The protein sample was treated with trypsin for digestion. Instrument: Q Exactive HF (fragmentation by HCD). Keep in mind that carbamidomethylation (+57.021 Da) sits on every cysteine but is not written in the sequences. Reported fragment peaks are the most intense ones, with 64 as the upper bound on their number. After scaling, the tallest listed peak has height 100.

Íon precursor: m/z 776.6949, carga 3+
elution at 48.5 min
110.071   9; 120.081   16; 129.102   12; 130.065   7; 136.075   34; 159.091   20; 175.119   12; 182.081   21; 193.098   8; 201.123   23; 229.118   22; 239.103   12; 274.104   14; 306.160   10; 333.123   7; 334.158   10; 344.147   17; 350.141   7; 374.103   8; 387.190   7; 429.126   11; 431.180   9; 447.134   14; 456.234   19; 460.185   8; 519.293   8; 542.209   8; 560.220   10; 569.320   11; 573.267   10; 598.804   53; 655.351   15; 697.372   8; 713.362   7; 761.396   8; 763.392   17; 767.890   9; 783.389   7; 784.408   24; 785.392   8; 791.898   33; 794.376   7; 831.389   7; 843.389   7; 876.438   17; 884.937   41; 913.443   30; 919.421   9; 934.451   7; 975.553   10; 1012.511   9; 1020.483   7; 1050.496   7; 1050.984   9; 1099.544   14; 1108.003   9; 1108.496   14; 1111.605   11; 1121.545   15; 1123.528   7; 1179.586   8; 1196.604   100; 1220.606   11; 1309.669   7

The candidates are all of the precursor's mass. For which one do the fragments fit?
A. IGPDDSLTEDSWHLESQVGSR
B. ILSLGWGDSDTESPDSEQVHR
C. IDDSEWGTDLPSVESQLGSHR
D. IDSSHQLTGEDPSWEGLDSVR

Select C (IDDSEWGTDLPSVESQLGSHR).

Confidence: near certain, 99%
Peak annotations: {"1196.604": "y11", "598.804": "y11 2+", "884.937": "y16 2+", "791.898": "y15 2+", "913.443": "y8", "784.408": "y7", "201.123": "a2", "229.118": "b2", "159.091": "imm W", "456.234": "y4", "876.438": "y16-NH3 2+", "344.147": "b3", "763.392": "y14 2+", "655.351": "y12 2+", "1108.496": "y20 2+ iso1", "1099.544": "y10", "447.134": "int(DDSE)", "274.104": "int(GTD)", "175.119": "y1", "569.320": "y5", "560.220": "b5", "1012.511": "y9", "431.180": "b4", "1108.003": "y20 2+", "110.071": "imm H", "460.185": "int(SEWG)", "1179.586": "y11-NH3", "697.372": "y6", "542.209": "b5-H2O", "1309.669": "y12", "783.389": "y15-NH3 2+", "1050.496": "y19 2+", "387.190": "int(GTDL)"}